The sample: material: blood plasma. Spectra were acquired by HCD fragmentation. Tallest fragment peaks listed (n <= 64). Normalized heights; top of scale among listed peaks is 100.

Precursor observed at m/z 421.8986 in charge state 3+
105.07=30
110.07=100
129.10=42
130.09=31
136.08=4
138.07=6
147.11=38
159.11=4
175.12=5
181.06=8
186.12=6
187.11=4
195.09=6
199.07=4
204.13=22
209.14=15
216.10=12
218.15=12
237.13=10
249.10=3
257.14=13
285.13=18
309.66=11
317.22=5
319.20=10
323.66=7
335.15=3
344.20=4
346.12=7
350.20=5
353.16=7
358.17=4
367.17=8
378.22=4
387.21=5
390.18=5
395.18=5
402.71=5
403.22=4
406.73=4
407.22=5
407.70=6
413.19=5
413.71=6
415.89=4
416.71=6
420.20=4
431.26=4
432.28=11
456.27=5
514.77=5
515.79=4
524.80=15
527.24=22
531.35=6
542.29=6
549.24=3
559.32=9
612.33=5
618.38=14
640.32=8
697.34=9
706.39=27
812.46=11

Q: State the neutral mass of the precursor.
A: The value is 1262.674 Da, the product of (m/z − 1.00728) and 3.

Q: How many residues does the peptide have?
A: The peptide has 12 residues.

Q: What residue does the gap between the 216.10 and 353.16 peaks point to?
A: The gap comes to 137.06. The residue that fits is histidine (H), residue mass 137.06.

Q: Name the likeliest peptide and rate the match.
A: SQHVGHSVLTAK
Est. probability: 0.99

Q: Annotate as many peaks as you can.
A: 110.07 is imm H, 129.10 is y1-18, 130.09 is y1-17, 147.11 is y1, 159.11 is SV-28 internal, 187.11 is SV internal, 195.09 is GH internal, 199.07 is b2-17, 209.14 is HV-28 internal, 216.10 is b2, 218.15 is y2, 237.13 is HV internal, 319.20 is y3, 323.66 is b6^2, 335.15 is b3-18, 350.20 is y10^3, 353.16 is b3, 358.17 is b7-18^2, 367.17 is b7^2, 378.22 is y7^2, 406.73 is y8^2, 407.70 is b8-18^2, 415.89 is precursor-18^3, 416.71 is b8^2, 432.28 is y4, 456.27 is y9^2, 514.77 is b10-18^2, 515.79 is y10-18^2, 524.80 is y10^2, 531.35 is y5, 618.38 is y6, 812.46 is y8